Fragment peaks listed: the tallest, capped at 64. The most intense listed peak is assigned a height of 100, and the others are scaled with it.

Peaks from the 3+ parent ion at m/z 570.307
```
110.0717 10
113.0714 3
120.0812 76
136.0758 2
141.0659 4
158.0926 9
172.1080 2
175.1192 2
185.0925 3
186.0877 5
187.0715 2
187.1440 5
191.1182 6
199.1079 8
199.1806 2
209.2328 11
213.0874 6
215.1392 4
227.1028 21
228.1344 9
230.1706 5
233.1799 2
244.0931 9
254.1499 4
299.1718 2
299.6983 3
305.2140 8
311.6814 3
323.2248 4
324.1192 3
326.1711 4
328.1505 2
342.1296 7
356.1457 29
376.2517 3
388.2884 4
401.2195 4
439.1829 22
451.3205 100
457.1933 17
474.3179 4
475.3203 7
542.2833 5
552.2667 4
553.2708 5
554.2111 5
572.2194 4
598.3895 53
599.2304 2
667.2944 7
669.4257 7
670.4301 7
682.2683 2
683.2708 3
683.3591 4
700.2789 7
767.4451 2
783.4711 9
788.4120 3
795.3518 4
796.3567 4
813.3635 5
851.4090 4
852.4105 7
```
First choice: GADPEETILNAFK[TMTpro]
Confidence: 99%
Other contenders: -
Modified residues: a TMTpro tag on K13; Chemical formula: C70[13C]7H122N16[15N]2O25; Theoretical neutral mass: 1707.9004 Da; Bond coverage: 8 of 12; Protein: Myosin regulatory light chain 2, ventricular/cardiac muscle isoform (MYL2, P10916); Protein positions: 92-104; Order not shown by the fragments: G1-D3, P4-E6
Assignments: 120.0812 imm(F); 158.0926 int(NA-CO); 185.0925 int(DP-CO); 186.0877 int(NA); 187.0715 int(AD); 187.1440 int(TI-CO); 199.1079 int(PE-CO); 213.0874 int(DP); 215.1392 int(TI); 227.1028 int(PE); 228.1344 int(LN); 244.0931 b3; 299.1718 int(LNA); 299.6983 y2++; 305.2140 cleaved tag; 324.1192 int(DPE-H2O); 342.1296 int(DPE); 356.1457 int(PEE); 451.3205 y1; 457.1933 int(PEET); 598.3895 y2; 599.2304 b6; 669.4257 y3; 682.2683 b7-H2O; 683.3591 int(PEETIL); 700.2789 b7; 783.4711 y4; 795.3518 b8-H2O; 813.3635 b8

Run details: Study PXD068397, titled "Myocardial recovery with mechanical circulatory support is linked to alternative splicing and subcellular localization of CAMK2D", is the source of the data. Biological source: Homo sapiens. Digestion was done with trypsin. MS used: Q Exactive HF-X. Multiply charged fragments may be listed at their singly charged m/z, since the data were charge-deconvoluted.